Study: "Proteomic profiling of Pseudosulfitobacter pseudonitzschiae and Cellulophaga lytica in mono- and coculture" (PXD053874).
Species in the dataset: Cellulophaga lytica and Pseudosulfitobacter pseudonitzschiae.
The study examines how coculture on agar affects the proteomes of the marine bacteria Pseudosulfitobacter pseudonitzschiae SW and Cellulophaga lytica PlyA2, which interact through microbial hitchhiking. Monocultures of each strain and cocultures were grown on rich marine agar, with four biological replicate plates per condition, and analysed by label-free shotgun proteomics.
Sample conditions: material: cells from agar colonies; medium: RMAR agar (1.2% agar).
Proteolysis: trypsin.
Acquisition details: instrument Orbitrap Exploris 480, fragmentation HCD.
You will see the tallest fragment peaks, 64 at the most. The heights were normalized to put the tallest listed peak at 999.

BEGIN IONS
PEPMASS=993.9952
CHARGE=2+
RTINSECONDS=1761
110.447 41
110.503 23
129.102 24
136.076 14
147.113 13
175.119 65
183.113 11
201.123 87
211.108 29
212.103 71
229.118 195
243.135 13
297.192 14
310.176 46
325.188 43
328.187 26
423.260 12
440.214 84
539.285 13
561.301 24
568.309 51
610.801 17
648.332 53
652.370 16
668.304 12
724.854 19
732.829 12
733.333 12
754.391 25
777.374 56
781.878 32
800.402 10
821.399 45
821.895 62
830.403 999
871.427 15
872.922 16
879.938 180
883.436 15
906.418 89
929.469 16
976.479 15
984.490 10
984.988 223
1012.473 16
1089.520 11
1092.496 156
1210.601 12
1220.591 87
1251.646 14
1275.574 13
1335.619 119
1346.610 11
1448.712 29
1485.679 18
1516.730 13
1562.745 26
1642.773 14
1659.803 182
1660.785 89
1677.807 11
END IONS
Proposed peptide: EVVPNIDKWEESGTIDR, probability 0.99
Mods: none; Intensity explained: 87%; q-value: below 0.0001; Protein: Isovaleryl-CoA dehydrogenase (Celly_0535, F0RA41); Residues: 24-40; Observed mass: 1985.976 Da; Residues the ladder does not order: G13-D16
Assignments: 175.119 (y1), 201.123 (a2), 211.108 (b2-H2O), 212.103 (internal PN), 229.118 (b2), 310.176 (b3-H2O), 325.188 (internal PNI), 328.187 (b3), 440.214 (internal PNID), 539.285 (b5), 561.301 (y5), 568.309 (internal PNIDK), 610.801 (y10²⁺), 648.332 (y6), 652.370 (b6), 724.854 (y12²⁺), 754.391 (internal PNIDKW), 777.374 (y7), 781.878 (y13²⁺), 821.399 (y14-H2O²⁺), 821.895 (y14-NH3²⁺), 830.403 (y14²⁺), 871.427 (y15-NH3²⁺), 879.938 (y15²⁺), 906.418 (y8), 929.469 (y16²⁺), 984.988 (parent-H2O²⁺), 1092.496 (y9), 1210.601 (b10), 1220.591 (y10), 1335.619 (y11), 1448.712 (y12), 1562.745 (y13), 1642.773 (y14-NH3), 1659.803 (y14)